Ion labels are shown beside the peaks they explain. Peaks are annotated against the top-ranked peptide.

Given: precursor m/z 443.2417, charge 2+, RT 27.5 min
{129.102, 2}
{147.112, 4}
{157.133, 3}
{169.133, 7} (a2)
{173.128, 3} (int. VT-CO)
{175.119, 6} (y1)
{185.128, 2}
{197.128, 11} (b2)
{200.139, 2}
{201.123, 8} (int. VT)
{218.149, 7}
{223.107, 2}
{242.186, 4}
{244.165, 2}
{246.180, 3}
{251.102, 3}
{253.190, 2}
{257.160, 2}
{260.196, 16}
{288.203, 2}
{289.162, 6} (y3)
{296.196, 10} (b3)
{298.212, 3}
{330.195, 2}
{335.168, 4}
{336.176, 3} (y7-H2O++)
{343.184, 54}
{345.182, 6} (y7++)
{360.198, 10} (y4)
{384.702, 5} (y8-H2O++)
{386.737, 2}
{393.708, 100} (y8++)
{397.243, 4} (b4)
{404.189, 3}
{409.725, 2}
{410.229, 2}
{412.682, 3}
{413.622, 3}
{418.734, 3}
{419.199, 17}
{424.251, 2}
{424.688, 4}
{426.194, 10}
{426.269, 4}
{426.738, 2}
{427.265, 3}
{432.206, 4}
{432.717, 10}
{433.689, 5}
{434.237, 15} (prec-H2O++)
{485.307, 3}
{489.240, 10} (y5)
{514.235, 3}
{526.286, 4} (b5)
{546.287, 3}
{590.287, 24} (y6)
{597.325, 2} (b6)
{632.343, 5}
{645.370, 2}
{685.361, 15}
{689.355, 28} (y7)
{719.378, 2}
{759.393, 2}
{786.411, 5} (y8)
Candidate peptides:
  VPVTEAGGR 0.99
Formula: C37H64N12O13 | Monoisotopic mass: 884.4716 Da | Error: -3.1 ppm | Explained intensity: 53% | Bonds covered: 7 of 8

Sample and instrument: Proteins were cut into peptides with trypsin. How were the spectra acquired? On LTQ Orbitrap Velos, using CID.